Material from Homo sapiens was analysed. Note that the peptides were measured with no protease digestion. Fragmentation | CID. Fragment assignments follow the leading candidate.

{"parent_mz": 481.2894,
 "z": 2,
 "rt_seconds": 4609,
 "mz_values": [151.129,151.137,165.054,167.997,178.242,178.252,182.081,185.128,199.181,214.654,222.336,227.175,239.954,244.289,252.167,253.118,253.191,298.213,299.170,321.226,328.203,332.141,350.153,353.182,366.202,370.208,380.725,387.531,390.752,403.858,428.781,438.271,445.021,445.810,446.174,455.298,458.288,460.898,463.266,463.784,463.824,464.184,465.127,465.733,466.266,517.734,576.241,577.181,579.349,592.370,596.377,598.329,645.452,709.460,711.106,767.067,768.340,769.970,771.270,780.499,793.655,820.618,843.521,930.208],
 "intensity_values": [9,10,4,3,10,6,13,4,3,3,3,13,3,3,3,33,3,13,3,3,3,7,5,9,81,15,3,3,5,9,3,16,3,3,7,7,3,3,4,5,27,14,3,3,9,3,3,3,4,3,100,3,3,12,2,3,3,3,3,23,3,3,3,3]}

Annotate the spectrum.
182.08 y1 +Y, 253.12 y2 +A, 366.20 y3 +L, 592.37 y5 +LI, 185.13 b2 +AL, 299.17 b3 +N, 370.21 b4 +A, 596.38 b6 +LI, 709.46 b7 +L, 780.50 b8 +A, 353.18 b4-NH3, 466.27 b5-NH3, 579.35 b6-NH3, 199.18 int LI-CO, 227.18 int LI, 298.21 int ALI

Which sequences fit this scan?
- ALNALILAY [almost certain, 99%]

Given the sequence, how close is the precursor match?
Expected m/z 481.2895; deviation -0.2 ppm.

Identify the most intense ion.
m/z: 596.377 | Ion: b6 | Description: the first 6 residues (ALNALI), charge 1+